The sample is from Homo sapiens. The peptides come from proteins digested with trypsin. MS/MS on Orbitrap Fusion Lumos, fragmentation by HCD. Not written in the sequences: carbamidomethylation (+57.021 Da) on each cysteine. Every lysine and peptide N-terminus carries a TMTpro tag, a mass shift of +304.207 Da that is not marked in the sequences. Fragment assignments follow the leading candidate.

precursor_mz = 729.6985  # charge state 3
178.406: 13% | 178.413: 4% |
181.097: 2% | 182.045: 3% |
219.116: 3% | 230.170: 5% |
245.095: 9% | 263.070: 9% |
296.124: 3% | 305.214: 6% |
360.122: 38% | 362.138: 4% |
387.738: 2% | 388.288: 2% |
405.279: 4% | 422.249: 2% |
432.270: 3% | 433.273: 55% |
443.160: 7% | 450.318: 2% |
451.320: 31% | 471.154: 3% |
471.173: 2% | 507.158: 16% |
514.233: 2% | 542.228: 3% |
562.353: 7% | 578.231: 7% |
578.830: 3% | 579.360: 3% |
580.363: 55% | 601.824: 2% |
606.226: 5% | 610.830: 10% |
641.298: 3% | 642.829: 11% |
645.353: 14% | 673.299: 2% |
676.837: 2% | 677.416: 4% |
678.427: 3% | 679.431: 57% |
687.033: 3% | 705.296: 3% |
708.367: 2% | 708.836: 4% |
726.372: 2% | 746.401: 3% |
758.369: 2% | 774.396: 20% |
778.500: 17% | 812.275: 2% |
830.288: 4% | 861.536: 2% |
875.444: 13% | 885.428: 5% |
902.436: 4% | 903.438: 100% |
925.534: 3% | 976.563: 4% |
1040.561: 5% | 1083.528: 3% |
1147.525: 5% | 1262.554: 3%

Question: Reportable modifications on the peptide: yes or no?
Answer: Reportable modification: yes; oxidation on M7 and oxidation on M9.

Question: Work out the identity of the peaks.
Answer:
| m/z | ion |
|---|---|
| 451.320 | y1 |
| 580.363 | y2 |
| 679.431 | y3 |
| 778.500 | y4 |
| 925.534 | y5 |
| 1040.561 | y6 |
| 642.829 | y8^2+ |
| 433.273 | b1 |
| 645.353 | b3 |
| 774.396 | b4 |
| 903.438 | b5 |
| 1147.525 | b7 |
| 1262.554 | b8 |
| 562.353 | y2-H2O |
| 861.536 | y5-CH4SO |
| 976.563 | y6-CH4SO |
| 610.830 | y8-CH4SO^2+ |
| 885.428 | b5-H2O |
| 1083.528 | b7-CH4SO |
| 405.279 | a1 |
| 746.401 | a4 |
| 875.444 | a5 |
| 708.367 | parent-CH4SO^3+ |
| 245.095 | PM(ox) internal |
| 263.070 | M(ox)D internal |
| 360.122 | PM(ox)D internal |
| 362.138 | DM(ox)V internal |
| 471.173 | PDEE internal |
| 507.158 | PM(ox)DM(ox) internal |
| 606.226 | PM(ox)DM(ox)V internal |
| 705.296 | PM(ox)DM(ox)VV internal |
| 305.214 | whole tag |

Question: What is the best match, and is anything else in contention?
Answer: QPDEEPM(ox)DM(ox)VVEK [very strong, 99%]

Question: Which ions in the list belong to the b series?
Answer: b1, b3, b4, b5, b7 and b8.

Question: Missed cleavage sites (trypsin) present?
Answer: Zero missed sites.